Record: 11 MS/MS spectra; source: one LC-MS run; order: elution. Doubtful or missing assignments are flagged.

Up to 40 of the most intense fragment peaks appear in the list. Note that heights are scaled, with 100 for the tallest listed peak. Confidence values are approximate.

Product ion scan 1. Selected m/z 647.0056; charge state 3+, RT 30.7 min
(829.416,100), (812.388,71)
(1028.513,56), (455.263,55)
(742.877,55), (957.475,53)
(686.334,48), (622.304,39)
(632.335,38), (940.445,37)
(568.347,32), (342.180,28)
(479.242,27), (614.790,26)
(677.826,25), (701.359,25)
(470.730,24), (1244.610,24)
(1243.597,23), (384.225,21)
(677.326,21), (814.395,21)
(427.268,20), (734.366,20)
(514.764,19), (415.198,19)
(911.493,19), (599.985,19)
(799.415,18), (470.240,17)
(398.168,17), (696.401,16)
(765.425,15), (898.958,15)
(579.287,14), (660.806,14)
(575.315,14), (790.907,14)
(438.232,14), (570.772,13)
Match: AAAQLLQSQAQQS(-h2o)GAQQTK
Assignment confidence: probable, 90%
Other contenders: none
Mods: dehydration on S13 | Measured neutral mass: 1937.995 Da
Peak identities: {"b(4)": 342.180, "int AAQL": 384.225, "a(5)": 427.268, "b(5)-NH3": 438.232, "b(5)": 455.263, "y(9)-H2O^2": 470.240, "y(9)-NH3^2": 470.730, "y(9)^2": 479.242, "y(10)^2": 514.764, "b(6)": 568.347, "y(5)": 575.315, "y(12)^2": 622.304, "y(6)": 632.335, "y(13)-H2O^2": 677.326, "y(13)-NH3^2": 677.826, "y(13)^2": 686.334, "b(7)": 696.401, "y(7)": 701.359, "y(14)-NH3^2": 734.366, "y(14)^2": 742.877, "b(8)-H2O": 765.425, "y(15)-NH3^2": 790.907, "y(15)^2": 799.415, "y(8)-NH3": 812.388, "y(8)": 829.416, "y(17)^2": 898.958, "b(9)": 911.493, "y(9)-NH3": 940.445, "y(9)": 957.475, "y(10)": 1028.513, "y(12)": 1243.597, "y(12) 13C": 1244.610}

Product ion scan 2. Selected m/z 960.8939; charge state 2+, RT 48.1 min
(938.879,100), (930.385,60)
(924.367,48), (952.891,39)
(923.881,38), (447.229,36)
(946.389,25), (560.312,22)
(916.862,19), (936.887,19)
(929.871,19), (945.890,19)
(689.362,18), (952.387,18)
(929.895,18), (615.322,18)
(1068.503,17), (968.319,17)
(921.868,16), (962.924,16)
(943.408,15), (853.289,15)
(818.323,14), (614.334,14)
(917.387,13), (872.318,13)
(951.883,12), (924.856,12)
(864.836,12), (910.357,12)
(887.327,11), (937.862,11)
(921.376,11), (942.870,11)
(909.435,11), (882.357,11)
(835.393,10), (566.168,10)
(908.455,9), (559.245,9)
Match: IEGSGDQIDTYELSGGAR, carrying an iron(III) ion in place of three protons (+52.911 Da) at an undetermined site
Assignment confidence: possible, 40%
Other contenders: something unlisted [possible, 60%]
Measured neutral mass: 1919.773 Da
Peak identities: {"y(5)": 447.229, "y(6)": 560.312, "y(7)": 689.362, "y(8)-NH3": 835.393, "b(8)": 853.289, "p-H2O^2": 951.883, "p-NH3^2": 952.387, "p-NH3^2 13C": 952.891, "b(9)": 968.319, "y(10)": 1068.503}

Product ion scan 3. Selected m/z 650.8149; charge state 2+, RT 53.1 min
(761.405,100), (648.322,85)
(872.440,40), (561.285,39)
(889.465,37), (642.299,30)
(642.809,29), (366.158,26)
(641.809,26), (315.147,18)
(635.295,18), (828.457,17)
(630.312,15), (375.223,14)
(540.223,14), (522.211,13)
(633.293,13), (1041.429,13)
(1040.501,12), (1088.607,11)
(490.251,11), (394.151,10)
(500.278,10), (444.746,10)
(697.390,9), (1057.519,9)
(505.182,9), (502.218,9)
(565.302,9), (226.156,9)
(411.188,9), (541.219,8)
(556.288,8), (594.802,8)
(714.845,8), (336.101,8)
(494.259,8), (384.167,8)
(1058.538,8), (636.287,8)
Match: N(-nh3)QWQLSADDLK
Assignment confidence: possible, 45%
Other contenders: NQ(-nh3)WQLSADDLK [unlikely, 25%]; something unlisted [unlikely, 30%]
Positional isomers that this scan does not fully resolve.
Measured neutral mass: 1299.615 Da
Peak identities, assuming the first: {"int QW": 315.147, "y(3)": 375.223, "a(3)": 384.167, "b(3)-H2O": 394.151, "y(4)": 490.251, "b(4)-H2O": 522.211, "b(4)": 540.223, "int QWQL": 556.288, "y(5)": 561.285, "y(6)-H2O": 630.312, "b(5)-H2O": 635.295, "p-H2O^2": 641.809, "p-NH3^2": 642.299, "y(6)": 648.322, "y(7)": 761.405, "y(8)-NH3": 872.440, "y(8)": 889.465, "b(9)": 1041.429}

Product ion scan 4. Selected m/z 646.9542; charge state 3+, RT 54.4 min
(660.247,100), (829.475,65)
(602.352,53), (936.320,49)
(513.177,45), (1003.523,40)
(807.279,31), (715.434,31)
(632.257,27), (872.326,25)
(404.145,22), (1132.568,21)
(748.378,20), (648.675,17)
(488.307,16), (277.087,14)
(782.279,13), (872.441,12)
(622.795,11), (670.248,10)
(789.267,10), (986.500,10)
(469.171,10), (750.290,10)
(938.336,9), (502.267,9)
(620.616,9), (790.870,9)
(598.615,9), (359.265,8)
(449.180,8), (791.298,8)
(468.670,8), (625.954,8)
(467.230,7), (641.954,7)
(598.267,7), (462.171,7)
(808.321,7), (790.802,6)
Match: (fo)-HMSEFM(ox)EC(pam)NLNELVK
Assignment confidence: likely, 70%
Other contenders: HMS(fo)EFM(ox)EC(pam)NLNELVK [unlikely, 10%]; something unlisted [unlikely, 20%]
Positional isomers that this scan does not fully resolve.
Measured neutral mass: 1937.841 Da
Peak identities, assuming the first: {"int M(ox)E": 277.087, "y(3)": 359.265, "b(6)^2": 404.145, "b(7)^2": 468.670, "y(4)": 488.307, "y(8)^2": 502.267, "b(4)": 513.177, "y(5)": 602.352, "b(5)": 660.247, "y(6)": 715.434, "b(12)-NH3^2": 782.279, "b(6)-H2O": 789.267, "b(12)^2": 790.802, "b(12)^2 13C": 791.298, "b(6)": 807.279, "y(7)": 829.475, "b(7)-CH4SO": 872.326, "b(7)": 936.320, "y(8)-NH3": 986.500, "y(8)": 1003.523, "y(9)": 1132.568}

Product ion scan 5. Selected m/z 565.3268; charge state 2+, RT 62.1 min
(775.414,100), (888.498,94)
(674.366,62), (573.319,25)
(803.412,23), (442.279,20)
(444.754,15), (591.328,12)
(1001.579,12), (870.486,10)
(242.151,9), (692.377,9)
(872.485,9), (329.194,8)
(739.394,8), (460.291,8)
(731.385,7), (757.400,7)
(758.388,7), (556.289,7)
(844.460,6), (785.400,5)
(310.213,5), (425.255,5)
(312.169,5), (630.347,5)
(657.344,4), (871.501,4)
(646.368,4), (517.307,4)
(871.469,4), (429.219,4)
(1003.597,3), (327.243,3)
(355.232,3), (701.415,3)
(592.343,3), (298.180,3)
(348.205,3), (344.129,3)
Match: no reliable match
Measured neutral mass: 1128.639 Da

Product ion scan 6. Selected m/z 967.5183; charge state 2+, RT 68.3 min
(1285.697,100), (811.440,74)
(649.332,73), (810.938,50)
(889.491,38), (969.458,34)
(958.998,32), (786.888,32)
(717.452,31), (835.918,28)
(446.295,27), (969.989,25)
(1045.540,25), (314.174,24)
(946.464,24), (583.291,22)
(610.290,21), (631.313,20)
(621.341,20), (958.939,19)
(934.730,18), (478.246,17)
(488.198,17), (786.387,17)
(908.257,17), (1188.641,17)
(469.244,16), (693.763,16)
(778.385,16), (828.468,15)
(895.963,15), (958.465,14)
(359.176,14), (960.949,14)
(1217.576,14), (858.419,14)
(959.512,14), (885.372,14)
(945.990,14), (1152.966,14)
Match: (fo)-VSVPTHPEAVGDASLTVVK
Assignment confidence: unlikely, 25%
Other contenders: VS(fo)VPTHPEAVGDASLTVVK [unlikely, 10%]; something unlisted [likely, 65%]
Positional isomers that this scan does not fully resolve.
Measured neutral mass: 1933.022 Da
Peak identities, assuming the first: {"b(3)": 314.174, "y(4)": 446.295, "b(6)-H2O": 631.313, "b(6)": 649.332, "y(7)": 717.452, "b(16)-H2O^2": 786.387, "b(16)-H2O^2 13C": 786.888, "y(16)^2": 810.938, "y(16)^2 13C": 811.440, "b(17)-H2O^2": 835.918, "y(9)": 889.491, "b(9)": 946.464, "p-NH3^2": 958.998, "b(10)": 1045.540, "y(12)": 1188.641, "b(12)": 1217.576, "y(13)": 1285.697}

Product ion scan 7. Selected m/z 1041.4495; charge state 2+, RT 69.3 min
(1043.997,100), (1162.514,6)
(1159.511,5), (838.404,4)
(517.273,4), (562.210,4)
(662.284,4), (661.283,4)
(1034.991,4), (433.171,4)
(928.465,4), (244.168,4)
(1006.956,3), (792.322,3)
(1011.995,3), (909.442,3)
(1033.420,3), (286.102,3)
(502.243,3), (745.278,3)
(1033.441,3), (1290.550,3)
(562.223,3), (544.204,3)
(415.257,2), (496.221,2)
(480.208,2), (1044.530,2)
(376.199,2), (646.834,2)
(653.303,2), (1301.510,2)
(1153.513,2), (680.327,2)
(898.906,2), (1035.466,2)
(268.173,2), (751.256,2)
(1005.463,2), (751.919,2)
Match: (fo)-QEFEVMEDHAGTYGLGDR
Assignment confidence: probable, 90%
Other contenders: none
Mods: formylation on the N-terminus | Measured neutral mass: 2080.884 Da
Peak identities: {"b(2)": 286.102, "b(3)": 433.171, "y(5)": 517.273, "b(4)-H2O": 544.204, "b(4)": 562.210, "b(5)": 661.283, "b(6)": 792.322, "y(8)": 838.404, "y(16)^2": 898.906, "y(9)": 909.442, "b(11)": 1301.510}

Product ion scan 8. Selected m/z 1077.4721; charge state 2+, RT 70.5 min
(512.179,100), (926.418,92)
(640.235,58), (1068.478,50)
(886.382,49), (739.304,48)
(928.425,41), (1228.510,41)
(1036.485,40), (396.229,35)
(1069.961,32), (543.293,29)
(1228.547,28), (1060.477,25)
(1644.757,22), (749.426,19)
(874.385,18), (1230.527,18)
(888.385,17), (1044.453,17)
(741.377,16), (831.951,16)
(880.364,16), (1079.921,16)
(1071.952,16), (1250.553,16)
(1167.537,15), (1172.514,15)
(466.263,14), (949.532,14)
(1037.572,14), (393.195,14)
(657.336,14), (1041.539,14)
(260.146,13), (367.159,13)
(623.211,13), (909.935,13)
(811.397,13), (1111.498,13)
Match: GPQLFHMDPSGTFVQC(triox)DAR
Assignment confidence: probable, 85%
Other contenders: something unlisted [unlikely, 15%]
Mods: trioxidation on C16 | Measured neutral mass: 2152.930 Da
Peak identities: {"b(4)": 396.229, "y(4)": 512.179, "b(5)": 543.293, "y(5)-NH3": 623.211, "y(5)": 640.235, "y(6)": 739.304, "b(7)": 811.397, "y(7)": 886.382, "b(16)-H2O^2": 888.385, "b(8)": 926.418, "y(9)": 1044.453, "p-H2O^2": 1068.478, "b(11)": 1167.537, "y(11)": 1228.510, "b(12)-H2O": 1250.553}

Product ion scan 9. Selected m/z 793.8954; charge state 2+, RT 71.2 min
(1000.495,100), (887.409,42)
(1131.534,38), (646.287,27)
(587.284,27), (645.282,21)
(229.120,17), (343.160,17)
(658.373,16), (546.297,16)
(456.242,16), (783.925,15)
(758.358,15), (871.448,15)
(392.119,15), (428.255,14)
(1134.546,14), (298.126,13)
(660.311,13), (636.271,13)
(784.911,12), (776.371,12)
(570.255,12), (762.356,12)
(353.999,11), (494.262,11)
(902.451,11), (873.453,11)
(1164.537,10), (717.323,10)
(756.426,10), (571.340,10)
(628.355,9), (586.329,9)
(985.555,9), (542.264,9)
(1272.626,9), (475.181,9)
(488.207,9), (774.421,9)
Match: LDNLMLELDGT(-h2o)ENK
Assignment confidence: possible, 40%
Other contenders: LDNLMLELD(-h2o)GTENK [unlikely, 25%]; LDNLMLELDGTE(-h2o)NK [unlikely, 20%]; something unlisted [unlikely, 15%]
Positional isomers that this scan does not fully resolve.
Measured neutral mass: 1585.776 Da
Peak identities, assuming the first: {"b(2)": 229.120, "b(3)": 343.160, "b(4)": 456.242, "b(5)-NH3": 570.255, "b(5)": 587.284, "y(6)": 645.282, "y(8)": 887.409, "y(9)": 1000.495, "y(10)": 1131.534}

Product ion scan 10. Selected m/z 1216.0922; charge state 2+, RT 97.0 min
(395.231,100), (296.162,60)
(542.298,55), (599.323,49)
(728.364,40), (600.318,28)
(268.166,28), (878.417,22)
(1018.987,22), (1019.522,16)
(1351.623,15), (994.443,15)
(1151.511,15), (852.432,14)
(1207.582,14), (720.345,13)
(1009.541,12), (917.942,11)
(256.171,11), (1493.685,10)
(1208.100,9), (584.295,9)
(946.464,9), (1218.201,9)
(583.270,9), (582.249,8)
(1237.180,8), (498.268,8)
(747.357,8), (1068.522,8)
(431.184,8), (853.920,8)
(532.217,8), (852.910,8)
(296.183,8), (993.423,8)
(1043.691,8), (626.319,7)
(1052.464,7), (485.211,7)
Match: (fo)-GPLVFGEPIAASLGTDGTHYWSK
Assignment confidence: probable, 90%
Other contenders: none
Mods: formylation on the N-terminus | Measured neutral mass: 2430.170 Da
Peak identities: {"a(3)": 268.166, "b(3)": 296.162, "b(4)": 395.231, "b(5)": 542.298, "b(6)": 599.323, "y(5)": 720.345, "b(7)": 728.364, "y(14)^2": 747.357, "y(16)^2": 852.432, "y(7)": 878.417, "b(10)": 1009.541, "y(19)^2": 1018.987, "y(20)^2": 1068.522, "y(10)": 1151.511, "p-NH3^2": 1207.582, "y(12)": 1351.623, "y(14)": 1493.685}

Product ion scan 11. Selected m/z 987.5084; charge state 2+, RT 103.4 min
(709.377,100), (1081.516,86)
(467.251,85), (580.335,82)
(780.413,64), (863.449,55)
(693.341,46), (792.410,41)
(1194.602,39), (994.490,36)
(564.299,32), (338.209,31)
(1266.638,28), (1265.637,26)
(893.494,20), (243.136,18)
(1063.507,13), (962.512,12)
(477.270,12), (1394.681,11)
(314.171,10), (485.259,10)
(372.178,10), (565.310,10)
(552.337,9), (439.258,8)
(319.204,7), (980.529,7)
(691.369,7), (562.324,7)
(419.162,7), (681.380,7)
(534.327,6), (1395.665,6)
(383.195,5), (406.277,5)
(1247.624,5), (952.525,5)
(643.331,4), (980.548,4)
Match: ELLE(-h2o)LEALSMAVESTGTAK
Assignment confidence: possible, 55%
Other contenders: ELLELE(-h2o)ALSMAVESTGTAK [unlikely, 15%]; something unlisted [unlikely, 30%]
Positional isomers that this scan does not fully resolve.
Measured neutral mass: 1973.002 Da
Peak identities, assuming the first: {"b(2)": 243.136, "int LEA": 314.171, "b(3)-H2O": 338.209, "a(4)": 439.258, "b(4)": 467.251, "y(5)": 477.270, "a(5)": 552.337, "b(5)-H2O": 562.324, "y(6)": 564.299, "b(5)": 580.335, "a(6)": 681.380, "b(6)-H2O": 691.369, "y(7)": 693.341, "b(6)": 709.377, "b(7)": 780.413, "y(8)": 792.410, "y(9)": 863.449, "b(8)": 893.494, "b(9)-H2O": 962.512, "b(9)": 980.529, "y(10)": 994.490, "y(11)-H2O": 1063.507, "y(11)": 1081.516, "y(12)": 1194.602, "y(13)-H2O": 1247.624, "y(13)": 1265.637, "y(13) 13C": 1266.638, "y(14)": 1394.681}

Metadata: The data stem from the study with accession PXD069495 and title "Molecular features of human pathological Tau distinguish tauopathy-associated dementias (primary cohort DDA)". The sample analysed here came from Homo sapiens. Peptides were produced with trypsin as the protease. Data were collected on timsTOF Pro.